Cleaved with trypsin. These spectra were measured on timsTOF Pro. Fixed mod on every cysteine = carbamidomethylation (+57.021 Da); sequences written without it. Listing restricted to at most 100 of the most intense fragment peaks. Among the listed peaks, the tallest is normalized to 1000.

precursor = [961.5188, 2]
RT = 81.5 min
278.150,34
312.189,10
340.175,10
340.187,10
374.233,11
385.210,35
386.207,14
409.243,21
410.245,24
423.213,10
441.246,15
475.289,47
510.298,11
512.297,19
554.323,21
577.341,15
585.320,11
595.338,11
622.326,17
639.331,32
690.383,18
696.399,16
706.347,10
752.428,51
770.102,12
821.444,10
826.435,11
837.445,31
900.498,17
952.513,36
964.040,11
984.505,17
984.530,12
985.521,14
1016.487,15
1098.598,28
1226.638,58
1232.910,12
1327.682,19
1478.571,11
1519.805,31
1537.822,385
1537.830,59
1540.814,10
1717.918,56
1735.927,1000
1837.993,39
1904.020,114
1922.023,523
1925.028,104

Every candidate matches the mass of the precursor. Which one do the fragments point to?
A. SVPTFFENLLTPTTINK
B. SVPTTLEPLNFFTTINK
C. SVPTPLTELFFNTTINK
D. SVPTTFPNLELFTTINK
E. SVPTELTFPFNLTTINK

C = SVPTPLTELFFNTTINK.

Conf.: 99%
Fragment ions:
y_15+ 1735.927
precursor+ 1922.023
y_13+ 1537.822
y_10+ 1226.638
y_15-H2O+ 1717.918
y_4+ 475.289
precursor-H2O++ 952.513
b_4+ 385.210
int(PTPLTE) 639.331
y_13-H2O+ 1519.805
y_7+ 837.445
int(PTPL) 409.243
y_11+ 1327.682
y_6+ 690.383
y_8+ 984.505
b_7+ 696.399
b_6-H2O+ 577.341
b_6+ 595.338
y_3+ 374.233
int(TPL) 312.189